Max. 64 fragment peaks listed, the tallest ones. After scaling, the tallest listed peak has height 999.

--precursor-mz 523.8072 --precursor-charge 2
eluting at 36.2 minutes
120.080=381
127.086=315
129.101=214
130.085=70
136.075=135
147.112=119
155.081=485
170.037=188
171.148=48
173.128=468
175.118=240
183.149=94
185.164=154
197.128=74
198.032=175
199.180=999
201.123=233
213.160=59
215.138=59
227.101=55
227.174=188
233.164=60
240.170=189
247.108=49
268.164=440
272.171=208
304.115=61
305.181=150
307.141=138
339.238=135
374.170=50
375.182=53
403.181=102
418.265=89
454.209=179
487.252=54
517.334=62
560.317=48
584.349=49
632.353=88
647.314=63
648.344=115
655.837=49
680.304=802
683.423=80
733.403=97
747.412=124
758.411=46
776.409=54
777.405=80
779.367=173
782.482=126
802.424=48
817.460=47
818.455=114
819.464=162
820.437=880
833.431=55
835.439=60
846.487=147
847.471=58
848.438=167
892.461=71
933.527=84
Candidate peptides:
  LISTDVLTGK (very high, 99%)
Mods: none
Chemical formula: C46H83N11O16
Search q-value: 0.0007
Protein match: Inositol hexakisphosphate and diphosphoinositol-pentakisphosphate kinase (F46F11.1, P91309)
Residues: 1189-1198
Protein's organism: Caenorhabditis elegans
Precursor neutral mass: 1045.600 Da
Stretches of unproven order: T8-G9
Annotation: {"y(1)": 147.112, "y(3)": 305.181, "y(4)": 418.265, "y(5)": 517.334, "y(6)": 632.353, "y(7)": 733.403, "y(8)": 820.437, "y(9)": 933.527, "b(2)": 227.174, "y(1)-H2O": 129.101, "y(1)-NH3": 130.085, "y(8)-H2O": 802.424, "a(2)": 199.180, "STD internal": 304.115, "STDV internal": 403.181}

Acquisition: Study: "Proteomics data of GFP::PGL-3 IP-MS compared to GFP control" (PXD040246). Sample species: Caenorhabditis elegans. Protease for the digest: trypsin. Instrument and fragmentation method: Orbitrap Exploris 480, HCD.